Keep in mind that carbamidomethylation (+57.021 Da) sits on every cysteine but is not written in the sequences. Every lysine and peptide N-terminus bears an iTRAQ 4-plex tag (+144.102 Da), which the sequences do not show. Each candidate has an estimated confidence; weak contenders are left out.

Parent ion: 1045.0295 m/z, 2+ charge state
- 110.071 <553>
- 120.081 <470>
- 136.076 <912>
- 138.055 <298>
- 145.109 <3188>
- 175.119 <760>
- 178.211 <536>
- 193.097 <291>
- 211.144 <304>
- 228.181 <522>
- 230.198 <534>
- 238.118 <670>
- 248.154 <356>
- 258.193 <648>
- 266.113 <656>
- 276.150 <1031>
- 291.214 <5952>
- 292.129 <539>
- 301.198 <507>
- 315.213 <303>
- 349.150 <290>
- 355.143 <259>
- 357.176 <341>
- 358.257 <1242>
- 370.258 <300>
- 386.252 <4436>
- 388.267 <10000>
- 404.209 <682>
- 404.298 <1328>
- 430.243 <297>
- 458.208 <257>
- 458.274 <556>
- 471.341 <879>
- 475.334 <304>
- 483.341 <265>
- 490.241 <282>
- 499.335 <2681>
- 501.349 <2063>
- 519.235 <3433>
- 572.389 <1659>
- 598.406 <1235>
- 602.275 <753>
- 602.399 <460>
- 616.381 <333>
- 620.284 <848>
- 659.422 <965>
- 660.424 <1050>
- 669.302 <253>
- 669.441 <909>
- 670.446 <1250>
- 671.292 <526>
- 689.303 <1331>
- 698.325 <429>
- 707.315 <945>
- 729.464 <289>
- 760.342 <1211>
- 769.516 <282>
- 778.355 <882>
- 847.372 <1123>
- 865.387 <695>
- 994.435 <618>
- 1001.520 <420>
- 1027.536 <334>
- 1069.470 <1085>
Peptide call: MQDTSASFGYQLDLPK (0.99)
PTMs: only the fixed ones
Formula: C87[13C]6H145N21[15N]2O29S
Theoretical neutral mass: 2088.0441 Da
Precursor mass error: +0.2 ppm
Explained intensity: 58%
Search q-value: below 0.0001
Protein: Mitochondrial import receptor subunit TOM40 homolog (Tomm40, Q9QYA2)
Organism: Mus musculus
Measured neutral mass: 2088.044 Da
Order not fixed by the main ion series: F8-G9, Y10-Q11
Peak annotations: [(120.081, "immonium F"), (136.076, "immonium Y"), (145.109, "cleaved tag"), (211.144, "int. LP"), (248.154, "a1"), (276.150, "b1"), (291.214, "y1"), (292.129, "int. YQ"), (349.150, "int. GYQ"), (357.176, "int. QLD"), (370.258, "y2-H2O"), (388.267, "y2"), (404.209, "b2"), (483.341, "y3-H2O"), (501.349, "y3"), (519.235, "b3"), (602.275, "b4-H2O"), (616.381, "y4"), (620.284, "b4"), (689.303, "b5-H2O"), (707.315, "b5"), (729.464, "y5"), (760.342, "b6-H2O"), (778.355, "b6"), (847.372, "b7-H2O"), (865.387, "b7"), (994.435, "b8-H2O"), (1069.470, "b9")]

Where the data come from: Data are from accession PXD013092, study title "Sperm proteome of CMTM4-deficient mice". Sample source (organism): Mus musculus. Recorded for this sample: material: sperm; itraq mix: Cmtm4 knockout and wild type. Enzyme used for proteolysis: trypsin. Mass spectrometer used: Q Exactive.